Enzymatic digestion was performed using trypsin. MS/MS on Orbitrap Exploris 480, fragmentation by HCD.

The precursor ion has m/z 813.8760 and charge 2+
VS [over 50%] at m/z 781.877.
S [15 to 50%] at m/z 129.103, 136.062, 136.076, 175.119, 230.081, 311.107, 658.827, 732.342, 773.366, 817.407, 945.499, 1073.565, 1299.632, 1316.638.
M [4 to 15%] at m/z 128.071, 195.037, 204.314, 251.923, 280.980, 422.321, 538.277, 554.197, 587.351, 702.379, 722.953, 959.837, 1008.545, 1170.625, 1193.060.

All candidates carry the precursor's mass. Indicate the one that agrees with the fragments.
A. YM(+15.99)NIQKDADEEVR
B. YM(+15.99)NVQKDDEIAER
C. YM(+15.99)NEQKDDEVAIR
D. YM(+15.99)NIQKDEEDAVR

Option: C; peptide: YM(+15.99)NEQKDDEVAIR. Totals of matched b and y ions: 5 for A, 5 for B, 11 for C and 5 for D.

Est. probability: 99%
Identified fragments:
175.119,y1
587.351,y5
702.379,y6
817.407,y7
945.499,y8
1073.565,y9
1316.638,y11
658.827,y11²⁺
732.342,y12²⁺
311.107,b2
554.197,b4
1299.632,y11-NH3
781.877,parent-CH4SO²⁺
136.076,immonium Y